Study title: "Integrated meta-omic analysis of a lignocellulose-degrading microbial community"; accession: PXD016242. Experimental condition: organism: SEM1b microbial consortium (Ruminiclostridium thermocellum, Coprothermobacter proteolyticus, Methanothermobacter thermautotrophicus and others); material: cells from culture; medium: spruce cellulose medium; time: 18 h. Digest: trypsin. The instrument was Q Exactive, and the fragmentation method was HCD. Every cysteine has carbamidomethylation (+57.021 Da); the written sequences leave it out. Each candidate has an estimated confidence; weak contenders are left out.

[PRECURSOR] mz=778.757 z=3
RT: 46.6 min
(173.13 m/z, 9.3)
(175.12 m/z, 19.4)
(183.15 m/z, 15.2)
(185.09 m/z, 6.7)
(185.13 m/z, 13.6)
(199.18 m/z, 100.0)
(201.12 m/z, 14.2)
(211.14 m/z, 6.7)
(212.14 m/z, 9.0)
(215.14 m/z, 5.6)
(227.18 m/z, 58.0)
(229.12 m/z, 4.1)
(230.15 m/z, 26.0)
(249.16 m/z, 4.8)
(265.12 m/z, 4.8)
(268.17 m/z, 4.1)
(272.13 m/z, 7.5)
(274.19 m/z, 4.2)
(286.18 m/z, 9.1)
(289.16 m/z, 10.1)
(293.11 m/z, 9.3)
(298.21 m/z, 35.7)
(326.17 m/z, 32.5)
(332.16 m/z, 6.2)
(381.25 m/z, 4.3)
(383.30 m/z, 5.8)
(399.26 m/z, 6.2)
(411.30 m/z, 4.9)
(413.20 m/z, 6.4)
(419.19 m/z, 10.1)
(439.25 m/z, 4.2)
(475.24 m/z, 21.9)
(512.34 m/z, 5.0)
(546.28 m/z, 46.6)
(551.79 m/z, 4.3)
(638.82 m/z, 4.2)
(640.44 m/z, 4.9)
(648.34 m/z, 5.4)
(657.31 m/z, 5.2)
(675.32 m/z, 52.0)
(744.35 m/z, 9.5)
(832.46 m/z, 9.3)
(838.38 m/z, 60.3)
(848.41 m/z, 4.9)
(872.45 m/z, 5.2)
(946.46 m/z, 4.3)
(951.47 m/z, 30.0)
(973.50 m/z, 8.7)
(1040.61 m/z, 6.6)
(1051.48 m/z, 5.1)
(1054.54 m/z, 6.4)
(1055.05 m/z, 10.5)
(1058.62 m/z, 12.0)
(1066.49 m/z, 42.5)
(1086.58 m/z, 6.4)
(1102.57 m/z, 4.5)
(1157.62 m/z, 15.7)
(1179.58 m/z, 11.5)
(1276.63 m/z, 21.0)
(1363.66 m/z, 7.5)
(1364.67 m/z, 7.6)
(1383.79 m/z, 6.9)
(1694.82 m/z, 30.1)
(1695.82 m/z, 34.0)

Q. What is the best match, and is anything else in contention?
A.
- LIALTKPSFSPLDLYEAWNR, secure

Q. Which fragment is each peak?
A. {"175.12": "y1", "183.15": "int. PL-CO", "185.09": "int. PS", "185.13": "int. IA", "199.18": "a2", "201.12": "int. LD-CO", "211.14": "int. PL", "212.14": "int. TK-H2O", "215.14": "int. LT", "227.18": "b2", "229.12": "int. LD", "230.15": "int. TK", "265.12": "int. YE-CO", "268.17": "int. ALT-H2O", "272.13": "y2-NH3", "286.18": "int. ALT", "289.16": "y2", "293.11": "int. YE", "298.21": "b3", "326.17": "int. PLD", "332.16": "int. PSF", "383.30": "a4", "399.26": "int. IALT", "411.30": "b4", "413.20": "int. SPLD", "419.19": "int. PSFS", "439.25": "int. PLDL", "475.24": "y3", "512.34": "b5", "546.28": "y4", "638.82": "y10 2+", "640.44": "b6", "657.31": "y5-H2O", "675.32": "y5", "838.38": "y6", "951.47": "y7", "1040.61": "b10-H2O", "1054.54": "y18 2+", "1055.05": "y18 2+ M+1", "1058.62": "b10", "1066.49": "y8", "1102.57": "y19-NH3 2+", "1179.58": "y9", "1276.63": "y10", "1363.66": "y11", "1364.67": "y11 M+1", "1383.79": "b13", "1694.82": "y14", "1695.82": "y14 M+1"}